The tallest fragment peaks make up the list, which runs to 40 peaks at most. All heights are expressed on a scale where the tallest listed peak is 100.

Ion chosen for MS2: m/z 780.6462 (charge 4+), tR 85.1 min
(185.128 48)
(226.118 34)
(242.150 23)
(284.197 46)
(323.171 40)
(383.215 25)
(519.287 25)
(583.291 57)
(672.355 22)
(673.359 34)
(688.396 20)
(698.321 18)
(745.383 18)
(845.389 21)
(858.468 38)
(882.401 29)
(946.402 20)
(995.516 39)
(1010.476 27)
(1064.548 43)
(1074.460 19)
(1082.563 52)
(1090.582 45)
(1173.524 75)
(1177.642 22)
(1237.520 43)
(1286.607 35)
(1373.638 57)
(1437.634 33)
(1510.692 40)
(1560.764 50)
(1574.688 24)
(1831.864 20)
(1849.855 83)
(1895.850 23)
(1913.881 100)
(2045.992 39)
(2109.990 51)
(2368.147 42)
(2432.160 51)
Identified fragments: b_2 185.13, internal PQ 226.12, internal IQ 242.15, b_3 284.20, internal PPQ 323.17, y_3 383.22, internal PPQPV 519.29, y_5 583.29, b_6 688.40, y_6 698.32, y_8-CH4SO 882.40, y_8 946.40, y_9 1074.46, b_10-NH3 1090.58, y_10-CH4SO 1173.52, y_10 1237.52, y_11-CH4SO 1286.61, y_12-CH4SO 1373.64, y_12 1437.63, y_13-CH4SO 1510.69, y_13 1574.69, y_16-H2O 1895.85, y_16 1913.88, y_18-CH4SO 2045.99, y_18 2109.99, y_21-CH4SO 2368.15, y_21 2432.16
Best match: LAVIQYPPQPVPELHSIYQTM[+15.9949]DAEHAR (0.99)
Mods: oxidation on M21
Elemental formula: C140H215N37O42S
Calculated monoisotopic mass: 3118.5546 Da
Precursor error: +0.3 ppm
Backbone bonds with an ion: 13 of 26
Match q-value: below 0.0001
Protein: Uncharacterized protein (g.2471, A0A1B6ETF6)
Residues: 70-96
Order not shown by the fragments: L1-A2, I4-Y6, P7-Q9, P10-V11, P12-L14, S16-I17, T20-M21, A23-E24, H25-R27

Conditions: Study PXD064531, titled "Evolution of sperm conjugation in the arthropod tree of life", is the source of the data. Experimental condition: organism: Cuerna striata; material: spermatostyles (pooled from several males); extract: SDS-PAGE gel slice, in-gel tryptic digest; fraction: gel slice 4. Proteins were digested with trypsin. The spectra were recorded on Orbitrap Fusion Lumos.